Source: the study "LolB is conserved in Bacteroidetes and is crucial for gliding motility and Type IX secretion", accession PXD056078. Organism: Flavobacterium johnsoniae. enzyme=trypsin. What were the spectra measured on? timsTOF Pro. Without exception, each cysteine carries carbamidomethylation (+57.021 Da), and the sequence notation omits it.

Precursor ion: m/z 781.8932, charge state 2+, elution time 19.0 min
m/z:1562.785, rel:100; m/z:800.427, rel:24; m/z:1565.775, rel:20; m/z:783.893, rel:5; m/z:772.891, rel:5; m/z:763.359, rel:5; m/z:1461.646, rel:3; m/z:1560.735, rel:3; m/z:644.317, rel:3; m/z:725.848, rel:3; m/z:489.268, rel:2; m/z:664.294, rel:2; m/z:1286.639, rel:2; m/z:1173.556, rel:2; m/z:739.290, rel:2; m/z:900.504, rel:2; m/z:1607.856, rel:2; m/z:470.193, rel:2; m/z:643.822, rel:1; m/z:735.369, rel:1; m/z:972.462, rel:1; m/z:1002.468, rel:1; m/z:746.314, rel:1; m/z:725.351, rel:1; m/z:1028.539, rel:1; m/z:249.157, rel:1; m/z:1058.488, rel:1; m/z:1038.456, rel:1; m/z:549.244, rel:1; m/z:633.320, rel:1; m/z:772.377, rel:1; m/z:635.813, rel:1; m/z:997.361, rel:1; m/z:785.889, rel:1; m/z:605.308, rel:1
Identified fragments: 800.427 (y_7) | 1028.539 (y_9) | 1286.639 (y_12) | 643.822 (y_12++) | 725.351 (y_13++) | 664.294 (b_6) | 763.359 (b_7) | 249.157 (a_2) | 735.369 (a_7) | 772.891 (p-H2O++) | 1562.785 (p)
Top candidate: LYNGSEVPVDEKGR
Probability correct: 0.90
Other candidates: none found
Calculated monoisotopic mass: 1561.7736 Da; Mass error: -1.1 ppm; Intensity explained: 70%; Bonds covered: 5 of 13; Protein: Enoyl-[acyl-carrier-protein] reductase [NADH] (fabV, A5FE91); Taxon: Flavobacterium johnsoniae; Precursor neutral mass: 1561.772 Da; Order not fixed by the main ion series: N3-S5, P8-R14